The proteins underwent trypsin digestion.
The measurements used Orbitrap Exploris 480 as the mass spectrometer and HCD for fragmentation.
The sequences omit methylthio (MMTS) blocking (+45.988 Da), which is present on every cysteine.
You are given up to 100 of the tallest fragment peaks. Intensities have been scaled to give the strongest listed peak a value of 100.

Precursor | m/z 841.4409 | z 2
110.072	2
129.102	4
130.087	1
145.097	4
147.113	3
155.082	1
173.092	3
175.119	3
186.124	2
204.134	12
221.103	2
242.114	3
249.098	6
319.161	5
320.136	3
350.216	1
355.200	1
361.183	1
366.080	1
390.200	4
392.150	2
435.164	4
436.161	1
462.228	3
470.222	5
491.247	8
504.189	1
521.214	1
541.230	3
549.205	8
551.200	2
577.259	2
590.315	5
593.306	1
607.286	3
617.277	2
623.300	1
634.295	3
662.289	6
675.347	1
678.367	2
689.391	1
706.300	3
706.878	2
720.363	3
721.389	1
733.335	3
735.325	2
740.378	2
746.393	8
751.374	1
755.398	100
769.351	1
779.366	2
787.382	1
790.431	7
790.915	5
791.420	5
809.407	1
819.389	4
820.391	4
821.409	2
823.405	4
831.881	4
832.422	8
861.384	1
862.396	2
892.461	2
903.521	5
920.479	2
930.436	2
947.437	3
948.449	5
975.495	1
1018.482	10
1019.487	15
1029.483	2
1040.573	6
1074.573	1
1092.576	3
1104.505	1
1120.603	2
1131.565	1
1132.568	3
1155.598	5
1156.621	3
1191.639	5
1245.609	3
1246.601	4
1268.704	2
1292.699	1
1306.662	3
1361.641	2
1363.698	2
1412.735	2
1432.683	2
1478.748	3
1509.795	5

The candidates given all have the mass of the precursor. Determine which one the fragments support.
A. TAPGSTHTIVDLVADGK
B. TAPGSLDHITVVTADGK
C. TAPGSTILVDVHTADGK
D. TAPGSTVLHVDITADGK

TAPGSLDHITVVTADGK, option B. Match counts for b and y ions: 15 for A, 26 for B, 17 for C and 17 for D.

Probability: 99%
Fragment ions: 147.113 is y1 +K, 204.134 is y2 +G, 319.161 is y3 +D, 390.200 is y4 +A, 491.247 is y5 +T, 590.315 is y6 +V, 689.391 is y7 +V, 790.431 is y8 +T, 903.521 is y9 +I, 1040.573 is y10 +H, 1155.598 is y11 +D, 1268.704 is y12 +L, 678.367 is y13²⁺ +S, 1412.735 is y14 +G, 706.878 is y14²⁺, 1509.795 is y15 +P, 755.398 is y15²⁺, 790.915 is y16²⁺ +A, 173.092 is b2 +TA, 779.366 is b8, 892.461 is b9 +I, 1092.576 is b11 +TV, 1191.639 is b12 +V, 1292.699 is b13 +T, 1363.698 is b14 +A, 1478.748 is b15 +D, 129.102 is y1-H2O, 130.087 is y1-NH3, 186.124 is y2-H2O, 746.393 is y15-H2O²⁺, 155.082 is b2-H2O, 975.495 is b10-H2O, 1074.573 is b11-H2O, 145.097 is a2, 751.374 is a8, 832.422 is p-H2O²⁺, 242.114 is int PGS, 355.200 is int PGSL, 470.222 is int PGSLD, 607.286 is int PGSLDH, 110.072 is H immonium, 791.420 is y16²⁺ M+1